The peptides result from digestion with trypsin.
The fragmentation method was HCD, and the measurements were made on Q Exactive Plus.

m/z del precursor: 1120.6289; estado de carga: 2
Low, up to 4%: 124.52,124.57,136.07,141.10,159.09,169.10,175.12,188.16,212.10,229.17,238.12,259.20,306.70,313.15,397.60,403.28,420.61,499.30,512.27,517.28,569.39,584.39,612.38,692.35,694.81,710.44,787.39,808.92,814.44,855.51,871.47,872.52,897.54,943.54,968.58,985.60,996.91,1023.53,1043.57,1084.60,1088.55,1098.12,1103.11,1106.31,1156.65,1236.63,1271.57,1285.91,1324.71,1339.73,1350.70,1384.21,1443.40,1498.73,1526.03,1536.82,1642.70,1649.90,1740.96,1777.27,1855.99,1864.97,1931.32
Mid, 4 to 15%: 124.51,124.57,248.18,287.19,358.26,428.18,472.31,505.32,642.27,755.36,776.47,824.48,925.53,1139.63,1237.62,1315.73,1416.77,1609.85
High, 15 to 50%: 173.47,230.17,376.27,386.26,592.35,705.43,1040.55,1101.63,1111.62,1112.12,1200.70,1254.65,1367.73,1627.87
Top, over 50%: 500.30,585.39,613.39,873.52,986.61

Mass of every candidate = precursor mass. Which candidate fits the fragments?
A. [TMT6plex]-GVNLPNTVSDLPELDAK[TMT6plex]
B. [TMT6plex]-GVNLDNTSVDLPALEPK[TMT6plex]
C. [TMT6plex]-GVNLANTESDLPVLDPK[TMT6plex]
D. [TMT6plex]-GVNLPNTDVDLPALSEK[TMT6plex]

The answer is [TMT6plex]-GVNLPNTDVDLPALSEK[TMT6plex], option D. How many b and y ions match? 16 for A, 9 for B, 9 for C and 26 for D.

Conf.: near certain
Labelled peaks:
y1	376.27
y2	505.32
y3	592.35
y4	705.43
y5	776.47
y6	873.52
y7	986.61
y8	1101.63
y9	1200.70
y10	1315.73
y11	1416.77
y13	1627.87
y13++	814.44
y14	1740.96
b1	287.19
b2	386.26
b3	500.30
b4	613.39
b5	710.44
b6	824.48
b7	925.53
b8	1040.55
b9	1139.63
b10	1254.65
b11	1367.73
b16	1864.97
y6-H2O	855.51
y8-NH3	1084.60
y13-H2O	1609.85
b8-NH3	1023.53
b10-H2O	1236.63
b10-NH3	1237.62
b11-NH3	1350.70
a1	259.20
a2	358.26
a3	472.31
a4	585.39
a11	1339.73
parent-H2O++	1111.62
parent-NH3++	1112.12
internal-PA-CO	141.10
internal-PA	169.10
internal-PN	212.10
internal-PNT	313.15
internal-PNTD	428.18
internal-PNTDVD	642.27
intact tag	230.17